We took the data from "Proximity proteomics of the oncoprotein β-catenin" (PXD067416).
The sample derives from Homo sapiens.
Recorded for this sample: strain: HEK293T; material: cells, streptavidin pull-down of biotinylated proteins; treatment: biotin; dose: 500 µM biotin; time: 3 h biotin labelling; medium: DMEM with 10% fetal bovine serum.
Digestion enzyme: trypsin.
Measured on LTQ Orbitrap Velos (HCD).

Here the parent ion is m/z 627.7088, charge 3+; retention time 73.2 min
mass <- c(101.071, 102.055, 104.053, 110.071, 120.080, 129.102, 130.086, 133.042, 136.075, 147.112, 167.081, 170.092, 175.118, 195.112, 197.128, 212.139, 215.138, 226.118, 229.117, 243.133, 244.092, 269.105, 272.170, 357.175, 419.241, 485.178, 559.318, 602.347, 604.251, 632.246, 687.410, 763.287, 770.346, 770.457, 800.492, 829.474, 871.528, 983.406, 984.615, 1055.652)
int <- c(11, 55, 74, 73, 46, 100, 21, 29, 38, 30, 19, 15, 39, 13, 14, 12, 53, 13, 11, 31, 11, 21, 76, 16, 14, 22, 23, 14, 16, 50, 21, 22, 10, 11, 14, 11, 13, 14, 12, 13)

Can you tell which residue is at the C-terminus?
It is arginine (R).

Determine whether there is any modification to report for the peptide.
The answer is no.

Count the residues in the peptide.
Peptide length = 17 residues.

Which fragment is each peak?
175.12 y1 +R; 559.32 y5; 687.41 y6 +K; 800.49 y7 +L; 871.53 y8 +A; 984.62 y9 +L; 1055.65 y10 +A; 770.46 y14^2; 243.13 b2 +EL; 102.06 a1; 215.14 a2; 357.18 int. ELN

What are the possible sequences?
ELVELNKALALKEALAR, probability 0.99

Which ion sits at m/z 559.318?
The ion y5 accounts for m/z 559.318: the last 5 residues (EALAR), charge 1+.

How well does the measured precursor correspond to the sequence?
By calculation the m/z is 627.7104, which means an error of -2.6 ppm.

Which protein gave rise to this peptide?
Chromosome-associated kinesin KIF4A (KIF4A, O95239), residues 525 to 541.